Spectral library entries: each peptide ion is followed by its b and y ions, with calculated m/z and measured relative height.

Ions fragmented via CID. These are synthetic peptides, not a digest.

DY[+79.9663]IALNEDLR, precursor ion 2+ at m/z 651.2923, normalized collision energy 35
288.203	39 <y2>
323.661	7 <y5(2+)>
359.064	66 <b2>
380.203	2 <y6(2+)>
403.230	32 <y3>
415.722	21 <y7(2+)>
472.148	80 <b3>
532.273	53 <y4>
543.185	92 <b4>
593.779	39 <y9(2+)>
646.315	35 <y5>
656.269	9 <b5>
759.400	86 <y6>
770.312	37 <b6>
830.437	100 <y7>
899.355	18 <b7>
943.521	55 <y8>
1014.382	23 <b8>
1127.466	27 <b9>

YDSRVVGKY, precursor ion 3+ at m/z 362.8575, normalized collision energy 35
182.081	3 <y1>
233.637	5 <y4(2+)>
261.619	3 <b4(2+)>
279.098	12 <b2>
311.153	1 <b5(2+)>
367.198	4 <y3>
404.737	81 <y7(2+)>
453.246	6 <b8(2+)>
462.251	100 <y8(2+)>
466.266	3 <y4>

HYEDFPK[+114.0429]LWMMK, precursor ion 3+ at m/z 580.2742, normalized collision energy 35
273.103	2 <b4(2+)>
278.153	10 <y2>
298.140	3 <y4(2+)>
301.130	9 <b2>
354.682	2 <y5(2+)>
395.164	5 <b6(2+)>
409.194	25 <y3>
430.172	3 <b3>
475.751	4 <y6(2+)>
516.233	14 <b7(2+)>
524.278	100 <y7(2+)>
545.199	51 <b4>
572.775	9 <b8(2+)>
595.273	33 <y4>
597.812	47 <y8(2+)>
655.325	3 <y9(2+)>
665.814	15 <b9(2+)>
692.267	95 <b5>
708.357	38 <y5>
719.846	5 <y10(2+)>
731.335	17 <b10(2+)>
789.320	6 <b6>
796.855	21 <b11(2+)>
801.378	6 <y11(2+)>
950.495	8 <y6>
1031.458	3 <b7>
1047.548	5 <y7>
1144.542	1 <b8>